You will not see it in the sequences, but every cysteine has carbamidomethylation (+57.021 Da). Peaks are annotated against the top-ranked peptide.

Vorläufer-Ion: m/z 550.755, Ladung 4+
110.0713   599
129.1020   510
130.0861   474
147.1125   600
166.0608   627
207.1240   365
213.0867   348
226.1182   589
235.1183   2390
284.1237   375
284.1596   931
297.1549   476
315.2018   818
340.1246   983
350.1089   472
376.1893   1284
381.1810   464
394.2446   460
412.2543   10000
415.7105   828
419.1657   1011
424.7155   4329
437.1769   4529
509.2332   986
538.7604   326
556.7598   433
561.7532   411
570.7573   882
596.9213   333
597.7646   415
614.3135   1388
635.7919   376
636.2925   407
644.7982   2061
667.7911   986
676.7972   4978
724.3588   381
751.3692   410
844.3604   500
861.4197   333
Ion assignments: 147.11 [y1], 315.20 [y3], 412.25 [y4], 614.31 [y6], 751.37 [y7], 376.19 [y7²⁺], 424.72 [y8²⁺], 844.36 [b8], 570.76 [b11²⁺], 676.80 [b13²⁺], 596.92 [b17³⁺], 129.10 [y1-H2O], 130.09 [y1-NH3], 394.24 [y4-H2O], 415.71 [y8-H2O²⁺], 561.75 [b11-H2O²⁺], 667.79 [b13-H2O²⁺], 207.12 [int PH-CO], 213.09 [int PD], 226.12 [int PQ], 235.12 [int PH], 284.12 [int APD], 297.15 [int PQA], 340.12 [int DHS], 437.18 [int DPHS], 509.23 [int PQAPD], 110.07 [Imm-H]
Best match: GTM(+15.99)ADHSKPQAPDPHSDPPAK - 0.90
Modifications: oxidation on M3 | Formula: C92H142N28O33S | Matched intensity: 83% | Observed mass: 2198.991 Da | Residues whose order the peaks leave open: G1-K8, P9-A11, P12-D13, S16-D17, P19-A20

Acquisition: Sample organism: Homo sapiens. How were the ions fragmented? By HCD.